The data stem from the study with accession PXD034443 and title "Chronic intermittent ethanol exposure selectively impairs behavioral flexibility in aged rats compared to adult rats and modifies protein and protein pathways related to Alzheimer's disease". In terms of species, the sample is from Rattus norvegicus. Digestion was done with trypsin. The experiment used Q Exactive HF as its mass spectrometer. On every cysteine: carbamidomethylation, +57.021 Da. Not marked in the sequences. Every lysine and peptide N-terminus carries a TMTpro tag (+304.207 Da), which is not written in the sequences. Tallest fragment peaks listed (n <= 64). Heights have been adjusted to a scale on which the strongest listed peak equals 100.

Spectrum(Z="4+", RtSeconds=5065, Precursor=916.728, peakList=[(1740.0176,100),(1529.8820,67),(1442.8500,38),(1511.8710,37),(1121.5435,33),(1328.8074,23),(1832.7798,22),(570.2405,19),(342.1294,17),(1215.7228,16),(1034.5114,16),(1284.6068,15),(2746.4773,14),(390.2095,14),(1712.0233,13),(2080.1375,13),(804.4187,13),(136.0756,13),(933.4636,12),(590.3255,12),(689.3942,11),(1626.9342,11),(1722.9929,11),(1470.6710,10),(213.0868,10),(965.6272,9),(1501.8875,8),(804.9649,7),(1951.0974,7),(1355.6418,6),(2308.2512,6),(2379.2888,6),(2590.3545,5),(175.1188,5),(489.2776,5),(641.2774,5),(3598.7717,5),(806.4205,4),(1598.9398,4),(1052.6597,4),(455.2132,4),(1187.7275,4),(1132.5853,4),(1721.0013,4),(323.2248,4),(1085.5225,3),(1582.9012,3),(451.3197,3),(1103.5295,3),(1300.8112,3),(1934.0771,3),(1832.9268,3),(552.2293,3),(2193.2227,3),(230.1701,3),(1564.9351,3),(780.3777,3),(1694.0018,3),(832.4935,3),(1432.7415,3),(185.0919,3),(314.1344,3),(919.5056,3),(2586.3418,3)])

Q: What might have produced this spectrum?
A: KLDSYLNSPLPDEIDAYSTEDVTVSQR
Confidence: 0.99
Lower-ranked matches: none found

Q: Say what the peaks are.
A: b10 1740.0176, b8 1529.8820, b7 1442.8500, b8-H2O 1511.8710, y10 1121.5435, b6 1328.8074, int(PDEID) 570.2405, int(PDE) 342.1294, b5 1215.7228, y9 1034.5114, y11 1284.6068, y3 390.2095, a10 1712.0233, y7 804.4187, immonium Y 136.0756, y8 933.4636, y5 590.3255, y6 689.3942, b9 1626.9342, b10-NH3 1722.9929, y13 1470.6710, int(PD) 213.0868, b3 965.6272, a8 1501.8875, b9-H2O^2 804.9649, y12 1355.6418, y1 175.1188, y4 489.2776, int(PDEIDA) 641.2774, a9 1598.9398, b4 1052.6597, int(LPDE) 455.2132, a5 1187.7275, y10-H2O 1103.5295, a6 1300.8112, b12-H2O 1934.0771, int(SP) 185.0919

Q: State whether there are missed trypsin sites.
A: The chain stayed uncut after K1, which makes 1.

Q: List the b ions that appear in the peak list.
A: b3, b4, b5, b6, b7, b8, b9 and b10.